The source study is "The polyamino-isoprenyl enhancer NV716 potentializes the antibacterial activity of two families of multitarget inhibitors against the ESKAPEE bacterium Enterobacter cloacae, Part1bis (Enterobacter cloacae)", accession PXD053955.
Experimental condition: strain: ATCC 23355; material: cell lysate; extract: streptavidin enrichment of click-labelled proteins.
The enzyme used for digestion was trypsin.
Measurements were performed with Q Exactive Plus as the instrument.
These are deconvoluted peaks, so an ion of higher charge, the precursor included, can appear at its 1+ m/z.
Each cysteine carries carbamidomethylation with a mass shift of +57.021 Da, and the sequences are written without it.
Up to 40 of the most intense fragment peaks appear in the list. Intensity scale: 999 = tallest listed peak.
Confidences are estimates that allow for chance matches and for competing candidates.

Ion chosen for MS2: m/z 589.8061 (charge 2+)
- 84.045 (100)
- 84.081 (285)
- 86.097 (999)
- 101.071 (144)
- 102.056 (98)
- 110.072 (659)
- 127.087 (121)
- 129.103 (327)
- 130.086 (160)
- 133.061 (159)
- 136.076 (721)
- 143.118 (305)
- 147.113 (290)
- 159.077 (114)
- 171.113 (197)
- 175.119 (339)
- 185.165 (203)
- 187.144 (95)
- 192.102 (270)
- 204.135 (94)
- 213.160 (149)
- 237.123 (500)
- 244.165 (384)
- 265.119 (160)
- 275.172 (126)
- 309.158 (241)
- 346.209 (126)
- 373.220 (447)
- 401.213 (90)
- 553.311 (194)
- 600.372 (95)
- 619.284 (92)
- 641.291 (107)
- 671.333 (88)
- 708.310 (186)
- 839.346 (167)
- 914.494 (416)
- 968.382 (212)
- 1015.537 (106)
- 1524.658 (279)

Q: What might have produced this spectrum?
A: YTGEQTAALPK
Conf.: 99%
Next best: nothing close

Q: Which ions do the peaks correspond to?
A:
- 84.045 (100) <immonium E-H2O>
- 84.081 (285) <immonium K-NH3>
- 86.097 (999) <immonium L/I>
- 101.071 (144) <immonium Q>
- 102.056 (98) <immonium E>
- 110.072 (659) <none>
- 127.087 (121) <none>
- 129.103 (327) <y1-H2O>
- 130.086 (160) <y1-NH3>
- 133.061 (159) <none>
- 136.076 (721) <immonium Y>
- 143.118 (305) <none>
- 147.113 (290) <y1>
- 159.077 (114) <none>
- 171.113 (197) <none>
- 175.119 (339) <none>
- 185.165 (203) <none>
- 187.144 (95) <none>
- 192.102 (270) <none>
- 204.135 (94) <none>
- 213.160 (149) <none>
- 237.123 (500) <a2>
- 244.165 (384) <y2>
- 265.119 (160) <b2>
- 275.172 (126) <none>
- 309.158 (241) <none>
- 346.209 (126) <none>
- 373.220 (447) <none>
- 401.213 (90) <none>
- 553.311 (194) <none>
- 600.372 (95) <y6>
- 619.284 (92) <none>
- 641.291 (107) <none>
- 671.333 (88) <none>
- 708.310 (186) <none>
- 839.346 (167) <none>
- 914.494 (416) <y9>
- 968.382 (212) <none>
- 1015.537 (106) <y10>
- 1524.658 (279) <none>

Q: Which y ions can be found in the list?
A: y1, y2, y6, y9 and y10.

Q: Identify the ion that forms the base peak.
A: Identity of m/z 86.097: immonium L/I - the immonium ion of leucine or isoleucine.

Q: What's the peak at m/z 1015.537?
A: That peak, m/z 1015.537, is y10: the last 10 residues (TGEQTAALPK), charge 1+.